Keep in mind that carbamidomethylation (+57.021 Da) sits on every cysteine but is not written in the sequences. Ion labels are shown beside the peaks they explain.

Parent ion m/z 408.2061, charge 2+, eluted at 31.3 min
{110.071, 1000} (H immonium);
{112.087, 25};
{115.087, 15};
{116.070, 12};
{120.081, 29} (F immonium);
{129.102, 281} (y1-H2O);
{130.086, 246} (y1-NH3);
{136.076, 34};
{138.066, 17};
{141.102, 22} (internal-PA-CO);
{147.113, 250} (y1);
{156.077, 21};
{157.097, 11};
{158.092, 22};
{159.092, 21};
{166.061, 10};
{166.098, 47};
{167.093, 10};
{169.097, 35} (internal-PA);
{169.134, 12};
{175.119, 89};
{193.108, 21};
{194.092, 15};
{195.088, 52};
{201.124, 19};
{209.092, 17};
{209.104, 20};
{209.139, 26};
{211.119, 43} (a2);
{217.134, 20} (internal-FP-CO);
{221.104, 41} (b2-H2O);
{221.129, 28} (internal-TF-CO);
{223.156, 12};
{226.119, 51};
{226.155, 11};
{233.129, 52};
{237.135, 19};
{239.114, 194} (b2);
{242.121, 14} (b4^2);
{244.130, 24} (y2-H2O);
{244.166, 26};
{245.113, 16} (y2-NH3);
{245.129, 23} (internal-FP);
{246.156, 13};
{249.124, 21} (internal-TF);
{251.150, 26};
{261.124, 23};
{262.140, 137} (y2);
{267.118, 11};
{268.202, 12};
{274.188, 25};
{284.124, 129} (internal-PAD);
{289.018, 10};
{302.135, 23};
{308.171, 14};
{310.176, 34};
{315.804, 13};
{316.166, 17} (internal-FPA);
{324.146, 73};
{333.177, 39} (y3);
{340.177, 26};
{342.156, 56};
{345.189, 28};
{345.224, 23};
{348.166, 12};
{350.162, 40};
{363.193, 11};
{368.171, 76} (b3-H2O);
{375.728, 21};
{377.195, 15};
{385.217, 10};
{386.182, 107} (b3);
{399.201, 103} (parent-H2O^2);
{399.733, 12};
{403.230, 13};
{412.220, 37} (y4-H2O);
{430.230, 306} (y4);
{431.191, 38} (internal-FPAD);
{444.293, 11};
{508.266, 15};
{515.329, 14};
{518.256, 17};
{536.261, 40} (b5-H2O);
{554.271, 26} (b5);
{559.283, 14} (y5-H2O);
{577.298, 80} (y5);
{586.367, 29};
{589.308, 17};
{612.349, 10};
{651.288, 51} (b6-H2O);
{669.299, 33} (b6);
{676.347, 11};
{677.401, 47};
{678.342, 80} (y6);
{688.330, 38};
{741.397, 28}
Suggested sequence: HTFPADK - very high, 99%
Calculated monoisotopic mass: 814.3974 Da | Precursor mass error: +0.4 ppm | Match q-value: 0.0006 | Source protein: dihydrofolate reductase (GQ588_02620, A0A857DFY7) | Residues: 121-127 | Taxon: Dehalobacter restrictus | Precursor neutral mass: 814.398 Da

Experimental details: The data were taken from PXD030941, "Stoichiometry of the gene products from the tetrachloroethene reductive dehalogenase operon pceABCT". Species: Dehalobacter restrictus. The peptides come from proteins digested with trypsin. Instrument and fragmentation method: Orbitrap Exploris 480, HCD.